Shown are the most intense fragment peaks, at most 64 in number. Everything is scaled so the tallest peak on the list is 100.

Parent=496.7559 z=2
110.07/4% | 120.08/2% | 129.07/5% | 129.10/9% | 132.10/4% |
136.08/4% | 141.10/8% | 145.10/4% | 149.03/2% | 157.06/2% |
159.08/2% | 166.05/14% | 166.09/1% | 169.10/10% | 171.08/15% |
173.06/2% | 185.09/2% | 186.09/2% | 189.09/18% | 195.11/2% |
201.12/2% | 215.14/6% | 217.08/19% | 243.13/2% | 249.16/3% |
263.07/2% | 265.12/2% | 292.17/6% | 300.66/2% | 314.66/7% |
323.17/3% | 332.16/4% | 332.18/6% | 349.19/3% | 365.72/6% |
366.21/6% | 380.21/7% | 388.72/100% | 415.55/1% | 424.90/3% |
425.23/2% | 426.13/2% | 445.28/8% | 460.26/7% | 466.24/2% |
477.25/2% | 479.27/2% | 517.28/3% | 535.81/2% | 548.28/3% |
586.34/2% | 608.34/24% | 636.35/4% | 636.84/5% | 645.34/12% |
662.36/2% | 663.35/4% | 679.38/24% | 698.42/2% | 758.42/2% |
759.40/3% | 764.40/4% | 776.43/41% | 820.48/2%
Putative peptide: TDPAYKGQI, probability 99%
Chemical formula: C44H69N11O15
Explained intensity: 68%
Cleavages seen: 5 of 8
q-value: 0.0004
Taxon: Homo sapiens
Neutral mass: 991.497 Da
Residues whose order the peaks leave open: T1-D2, K6-Q8
Peak identities:
- 132.10: y1
- 136.08: imm Y
- 141.10: internal PA-CO
- 169.10: internal PA
- 186.09: internal GQ
- 189.09: a2
- 217.08: b2
- 243.13: y2-NH3
- 292.17: internal YK
- 332.16: internal PAY
- 349.19: internal YKG
- 380.21: y7-NH3^2
- 388.72: y7^2
- 445.28: y4
- 460.26: internal PAYK
- 477.25: internal YKGQ
- 517.28: internal PAYKG
- 608.34: y5
- 645.34: internal PAYKGQ
- 662.36: y6-NH3
- 679.38: y6
- 759.40: y7-NH3
- 776.43: y7

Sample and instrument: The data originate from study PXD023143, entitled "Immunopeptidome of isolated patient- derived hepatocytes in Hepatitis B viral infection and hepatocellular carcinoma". Origin (species): Homo sapiens. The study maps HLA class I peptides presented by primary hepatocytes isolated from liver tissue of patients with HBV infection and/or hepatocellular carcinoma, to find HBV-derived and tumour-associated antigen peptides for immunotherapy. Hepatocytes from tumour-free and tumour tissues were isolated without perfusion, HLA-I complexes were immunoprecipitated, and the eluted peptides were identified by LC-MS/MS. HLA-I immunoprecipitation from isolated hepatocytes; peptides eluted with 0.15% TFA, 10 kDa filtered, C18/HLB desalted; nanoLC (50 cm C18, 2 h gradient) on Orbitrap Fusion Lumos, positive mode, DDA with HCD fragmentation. Recorded for this sample: extract: HLA-I bound peptides (immunoprecipitation). Digestion: none; peptides measured without protease treatment. Acquisition details: instrument Orbitrap Fusion Lumos, fragmentation HCD.